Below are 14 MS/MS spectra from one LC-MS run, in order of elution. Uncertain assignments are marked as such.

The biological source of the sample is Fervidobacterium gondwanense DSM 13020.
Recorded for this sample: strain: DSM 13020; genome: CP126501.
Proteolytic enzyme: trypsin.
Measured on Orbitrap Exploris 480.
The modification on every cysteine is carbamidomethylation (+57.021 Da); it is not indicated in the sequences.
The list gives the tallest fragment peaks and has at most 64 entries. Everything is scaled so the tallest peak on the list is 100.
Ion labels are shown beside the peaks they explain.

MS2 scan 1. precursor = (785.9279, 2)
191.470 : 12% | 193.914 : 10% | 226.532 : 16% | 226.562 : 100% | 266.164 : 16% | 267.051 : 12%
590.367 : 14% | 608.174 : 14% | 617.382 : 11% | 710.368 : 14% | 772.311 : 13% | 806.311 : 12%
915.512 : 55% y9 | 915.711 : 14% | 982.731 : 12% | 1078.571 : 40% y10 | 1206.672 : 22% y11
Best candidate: VQHKYPGGYPGVIR (0.60)
Neutral mass: 1569.841 Da

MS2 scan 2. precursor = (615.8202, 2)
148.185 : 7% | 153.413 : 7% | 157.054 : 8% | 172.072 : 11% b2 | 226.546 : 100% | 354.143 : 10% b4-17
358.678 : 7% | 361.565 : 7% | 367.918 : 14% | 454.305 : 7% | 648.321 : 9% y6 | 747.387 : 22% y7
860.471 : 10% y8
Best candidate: GNAQIVVEDSAK (0.90)
Modified residues: none; Theoretical neutral mass: 1229.6252 Da; Error: +0.5 ppm; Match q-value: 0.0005; Neutral mass: 1229.626 Da

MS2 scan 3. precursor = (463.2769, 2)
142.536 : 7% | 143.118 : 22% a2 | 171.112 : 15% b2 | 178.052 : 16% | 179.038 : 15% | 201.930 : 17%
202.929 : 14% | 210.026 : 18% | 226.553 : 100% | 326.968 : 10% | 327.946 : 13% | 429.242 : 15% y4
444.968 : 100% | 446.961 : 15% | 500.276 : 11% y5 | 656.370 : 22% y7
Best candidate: GIVGVAPNAK (0.90)
Modified residues: none; Theoretical neutral mass: 924.5393 Da; Error: -0.0 ppm; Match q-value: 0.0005; Neutral mass: 924.539 Da

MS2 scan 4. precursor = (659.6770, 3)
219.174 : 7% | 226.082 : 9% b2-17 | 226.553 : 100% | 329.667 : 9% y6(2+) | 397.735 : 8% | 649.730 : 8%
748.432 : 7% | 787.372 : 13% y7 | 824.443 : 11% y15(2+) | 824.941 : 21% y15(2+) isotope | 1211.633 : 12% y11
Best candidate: QNSPPNKPTLLEPANNSR (0.60)
Neutral mass: 1976.009 Da

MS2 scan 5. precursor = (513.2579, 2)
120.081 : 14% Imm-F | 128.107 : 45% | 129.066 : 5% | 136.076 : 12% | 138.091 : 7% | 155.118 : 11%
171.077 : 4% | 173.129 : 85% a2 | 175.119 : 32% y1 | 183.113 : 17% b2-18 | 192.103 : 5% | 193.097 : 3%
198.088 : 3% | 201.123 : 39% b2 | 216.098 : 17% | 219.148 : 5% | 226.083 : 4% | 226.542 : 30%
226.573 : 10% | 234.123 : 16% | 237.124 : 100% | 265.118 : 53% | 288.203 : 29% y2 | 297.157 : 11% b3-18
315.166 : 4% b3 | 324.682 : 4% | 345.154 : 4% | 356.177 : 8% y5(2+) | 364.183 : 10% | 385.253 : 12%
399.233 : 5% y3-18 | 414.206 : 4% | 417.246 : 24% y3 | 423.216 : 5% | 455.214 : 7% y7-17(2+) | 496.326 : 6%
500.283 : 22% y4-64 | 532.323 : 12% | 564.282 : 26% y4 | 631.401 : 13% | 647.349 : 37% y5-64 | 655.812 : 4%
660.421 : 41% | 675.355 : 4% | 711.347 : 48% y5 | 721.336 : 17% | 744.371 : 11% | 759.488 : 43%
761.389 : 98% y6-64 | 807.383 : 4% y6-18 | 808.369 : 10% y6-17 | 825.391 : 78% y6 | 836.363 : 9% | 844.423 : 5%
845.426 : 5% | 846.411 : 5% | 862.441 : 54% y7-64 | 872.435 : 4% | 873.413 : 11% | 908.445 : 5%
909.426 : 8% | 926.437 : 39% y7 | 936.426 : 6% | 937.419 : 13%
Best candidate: VTNFM[Oxidation]ELR (0.99)
Modified residues: oxidation on M5; Theoretical neutral mass: 1024.5012 Da; Error: +0.1 ppm; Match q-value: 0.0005; Neutral mass: 1024.501 Da

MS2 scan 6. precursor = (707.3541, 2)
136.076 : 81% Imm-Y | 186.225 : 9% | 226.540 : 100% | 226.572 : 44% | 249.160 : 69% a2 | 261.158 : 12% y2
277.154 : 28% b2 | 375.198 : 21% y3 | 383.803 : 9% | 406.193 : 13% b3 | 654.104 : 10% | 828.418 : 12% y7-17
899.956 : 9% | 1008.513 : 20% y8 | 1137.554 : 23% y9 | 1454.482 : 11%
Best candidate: YLEYQQTINNK (0.90)
Modified residues: none; Theoretical neutral mass: 1412.6936 Da; Error: +0.0 ppm; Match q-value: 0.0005; Neutral mass: 1412.694 Da

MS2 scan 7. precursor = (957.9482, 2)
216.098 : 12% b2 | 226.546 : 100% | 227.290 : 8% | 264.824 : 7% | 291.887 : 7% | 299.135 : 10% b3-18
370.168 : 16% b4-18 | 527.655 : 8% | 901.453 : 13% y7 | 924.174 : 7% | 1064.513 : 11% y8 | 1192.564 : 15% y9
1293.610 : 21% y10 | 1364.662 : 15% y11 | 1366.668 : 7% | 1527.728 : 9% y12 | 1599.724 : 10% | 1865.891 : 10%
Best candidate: NTTAYATQYDLYAYTR (0.90)
Modified residues: none; Theoretical neutral mass: 1913.8796 Da; Error: +1.2 ppm; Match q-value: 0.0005; Neutral mass: 1913.882 Da

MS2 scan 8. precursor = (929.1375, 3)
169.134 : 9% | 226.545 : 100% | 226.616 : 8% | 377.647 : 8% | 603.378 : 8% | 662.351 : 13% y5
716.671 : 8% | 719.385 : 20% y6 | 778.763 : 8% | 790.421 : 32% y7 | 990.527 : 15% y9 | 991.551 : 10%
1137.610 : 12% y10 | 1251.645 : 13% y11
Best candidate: IYNAQVFQTSGEPVNFSLAGPYQVR (0.90)
Modified residues: none; Theoretical neutral mass: 2784.3871 Da; Error: +1.3 ppm; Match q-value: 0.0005; Neutral mass: 2784.391 Da

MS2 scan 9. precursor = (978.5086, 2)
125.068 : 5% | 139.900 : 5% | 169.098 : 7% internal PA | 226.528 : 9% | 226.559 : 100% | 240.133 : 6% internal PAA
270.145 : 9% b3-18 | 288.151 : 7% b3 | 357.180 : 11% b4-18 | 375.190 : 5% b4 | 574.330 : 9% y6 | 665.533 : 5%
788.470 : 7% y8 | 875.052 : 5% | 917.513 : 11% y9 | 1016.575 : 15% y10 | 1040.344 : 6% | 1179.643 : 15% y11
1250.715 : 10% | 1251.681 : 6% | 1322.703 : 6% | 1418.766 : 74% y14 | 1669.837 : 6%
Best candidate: SSLSYPAAYVETIAVGATR (0.90)
Modified residues: none; Theoretical neutral mass: 1955.0000 Da; Error: +1.3 ppm; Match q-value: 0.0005; Neutral mass: 1955.003 Da

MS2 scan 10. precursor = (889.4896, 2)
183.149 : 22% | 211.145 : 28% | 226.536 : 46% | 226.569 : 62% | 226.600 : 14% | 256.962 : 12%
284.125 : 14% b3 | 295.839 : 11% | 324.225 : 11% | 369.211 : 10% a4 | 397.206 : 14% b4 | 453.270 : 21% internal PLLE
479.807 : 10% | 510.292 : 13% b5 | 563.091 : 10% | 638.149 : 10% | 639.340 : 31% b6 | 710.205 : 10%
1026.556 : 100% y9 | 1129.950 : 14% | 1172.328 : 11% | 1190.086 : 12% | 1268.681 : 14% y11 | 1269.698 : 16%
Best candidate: ADPLLEIPLQQIDNAK (0.90)
Modified residues: none; Theoretical neutral mass: 1776.9622 Da; Error: +1.4 ppm; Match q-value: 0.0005; Neutral mass: 1776.965 Da

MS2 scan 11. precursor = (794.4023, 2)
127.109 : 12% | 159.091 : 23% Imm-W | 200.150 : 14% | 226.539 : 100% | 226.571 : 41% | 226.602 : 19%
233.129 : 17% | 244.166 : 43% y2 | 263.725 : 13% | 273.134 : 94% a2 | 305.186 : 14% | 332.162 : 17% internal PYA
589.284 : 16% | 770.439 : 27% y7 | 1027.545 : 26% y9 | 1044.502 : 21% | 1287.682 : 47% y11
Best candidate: NWPYAWALLNDPK (0.90)
Modified residues: none; Theoretical neutral mass: 1586.7882 Da; Error: +1.2 ppm; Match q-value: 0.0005; Neutral mass: 1586.790 Da

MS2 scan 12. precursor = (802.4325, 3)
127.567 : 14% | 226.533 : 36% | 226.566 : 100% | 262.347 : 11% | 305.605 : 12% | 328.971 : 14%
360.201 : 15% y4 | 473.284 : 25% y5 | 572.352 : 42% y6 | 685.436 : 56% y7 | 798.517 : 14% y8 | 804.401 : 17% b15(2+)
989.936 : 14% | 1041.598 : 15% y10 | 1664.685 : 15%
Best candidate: AKELWTAGTGSYVNELIVIAGGR (0.90)
Modified residues: none; Theoretical neutral mass: 2404.2751 Da; Error: +0.3 ppm; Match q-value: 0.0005; Neutral mass: 2404.276 Da

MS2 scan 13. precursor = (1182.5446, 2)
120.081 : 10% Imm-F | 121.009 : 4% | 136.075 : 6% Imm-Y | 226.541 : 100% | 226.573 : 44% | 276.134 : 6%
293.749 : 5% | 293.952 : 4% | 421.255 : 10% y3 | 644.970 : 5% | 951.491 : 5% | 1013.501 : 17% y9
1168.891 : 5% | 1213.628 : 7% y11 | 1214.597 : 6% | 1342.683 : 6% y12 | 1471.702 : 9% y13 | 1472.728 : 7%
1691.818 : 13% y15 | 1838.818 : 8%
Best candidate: YSFQFGYEESIGYVTGDFVR (0.90)
Modified residues: none; Theoretical neutral mass: 2363.0746 Da; Error: +0.0 ppm; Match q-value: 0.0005; Neutral mass: 2363.075 Da

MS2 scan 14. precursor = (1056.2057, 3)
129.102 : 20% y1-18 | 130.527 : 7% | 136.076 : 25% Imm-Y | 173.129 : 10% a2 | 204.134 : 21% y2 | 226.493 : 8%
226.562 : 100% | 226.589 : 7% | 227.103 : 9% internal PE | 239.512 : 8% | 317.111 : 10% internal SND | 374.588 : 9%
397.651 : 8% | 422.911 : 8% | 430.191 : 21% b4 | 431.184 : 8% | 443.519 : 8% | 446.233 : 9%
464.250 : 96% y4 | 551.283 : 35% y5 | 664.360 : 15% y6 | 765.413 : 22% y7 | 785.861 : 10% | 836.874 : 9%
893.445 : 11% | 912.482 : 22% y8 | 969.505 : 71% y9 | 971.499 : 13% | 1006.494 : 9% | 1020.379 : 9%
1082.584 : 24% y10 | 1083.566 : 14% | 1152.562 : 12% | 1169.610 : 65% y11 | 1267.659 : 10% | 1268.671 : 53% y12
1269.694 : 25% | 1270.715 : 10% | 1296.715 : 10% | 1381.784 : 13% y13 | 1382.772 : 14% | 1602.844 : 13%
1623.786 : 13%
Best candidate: LSNDFGPETYKAELGYIVSLGFTLSPYGK (0.90)
Modified residues: none; Theoretical neutral mass: 3165.5910 Da; Error: +1.3 ppm; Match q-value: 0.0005; Neutral mass: 3165.595 Da